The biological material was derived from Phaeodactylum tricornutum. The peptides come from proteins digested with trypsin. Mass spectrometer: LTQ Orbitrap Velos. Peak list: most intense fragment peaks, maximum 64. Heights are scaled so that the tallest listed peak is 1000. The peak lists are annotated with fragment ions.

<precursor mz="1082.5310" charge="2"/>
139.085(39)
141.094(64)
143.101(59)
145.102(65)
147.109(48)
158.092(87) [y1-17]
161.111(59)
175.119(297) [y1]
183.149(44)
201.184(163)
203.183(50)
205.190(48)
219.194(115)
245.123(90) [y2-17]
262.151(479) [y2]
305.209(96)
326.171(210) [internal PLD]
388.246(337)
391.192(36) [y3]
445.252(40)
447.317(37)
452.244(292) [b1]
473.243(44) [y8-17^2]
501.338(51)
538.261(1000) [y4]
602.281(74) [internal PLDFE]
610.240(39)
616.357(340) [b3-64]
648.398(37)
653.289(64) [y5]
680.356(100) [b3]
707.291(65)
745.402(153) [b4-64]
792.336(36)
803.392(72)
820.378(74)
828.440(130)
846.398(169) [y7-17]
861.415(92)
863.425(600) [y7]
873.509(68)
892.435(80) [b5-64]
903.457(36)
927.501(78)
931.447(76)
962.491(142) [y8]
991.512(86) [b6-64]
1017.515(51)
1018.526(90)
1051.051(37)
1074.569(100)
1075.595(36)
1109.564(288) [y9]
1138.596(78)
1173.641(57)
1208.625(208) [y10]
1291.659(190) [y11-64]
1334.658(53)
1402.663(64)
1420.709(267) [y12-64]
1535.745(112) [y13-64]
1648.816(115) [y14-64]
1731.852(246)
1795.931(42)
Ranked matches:
1. (+304.21)-M(+15.99)LDEM(+15.99)VFVPLDFESR (0.99)
Modifications: an iTRAQ 8-plex tag on the N-terminus, oxidation on M1 and oxidation on M5; Cleavages seen: 11 of 14; Protein's organism: Phaeodactylum tricornutum; Precursor neutral mass: 2163.047 Da; Stretches of unproven order: L2-D3, E4-M5, P9-L10